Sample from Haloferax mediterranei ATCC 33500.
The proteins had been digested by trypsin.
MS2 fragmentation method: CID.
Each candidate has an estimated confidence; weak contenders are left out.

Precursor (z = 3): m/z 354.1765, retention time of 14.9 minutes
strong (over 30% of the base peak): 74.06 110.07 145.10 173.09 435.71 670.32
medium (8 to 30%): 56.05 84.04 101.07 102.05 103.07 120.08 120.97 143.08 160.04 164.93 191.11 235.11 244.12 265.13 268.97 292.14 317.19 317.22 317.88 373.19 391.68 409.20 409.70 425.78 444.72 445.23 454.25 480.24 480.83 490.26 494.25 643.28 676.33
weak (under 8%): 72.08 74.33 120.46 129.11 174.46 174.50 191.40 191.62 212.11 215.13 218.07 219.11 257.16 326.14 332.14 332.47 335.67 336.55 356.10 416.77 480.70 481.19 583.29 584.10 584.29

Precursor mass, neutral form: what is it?
(m/z − 1.00728) × 3 = 1059.508 Da.

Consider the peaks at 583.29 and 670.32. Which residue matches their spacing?
A residue mass of 87.03, that of serine (S), matches the observed gap of 87.03.

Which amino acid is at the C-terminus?
R, that is, arginine.

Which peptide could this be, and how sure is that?
TAAFSEHAAR (0.99)

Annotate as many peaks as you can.
317.19 [y3+] | 454.25 [y4+] | 583.29 [y5+] | 670.32 [y6+] | 335.67 [y6++] | 409.20 [y7++] | 444.72 [y8++] | 480.24 [y9++] | 173.09 [b2+] | 219.11 [y4-NH3++] | 435.71 [y8-H2O++] | 373.19 [b4-H2O+] | 74.06 [a1+] | 145.10 [a2+] | 143.08 [int(AA)] | 235.11 [int(FS)] | 84.04 [Imm-E-H2O] | 102.05 [Imm-E] | 110.07 [Imm-H] | 120.08 [Imm-F]

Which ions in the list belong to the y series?
y3, y4, y5, y6, y7, y8 and y9.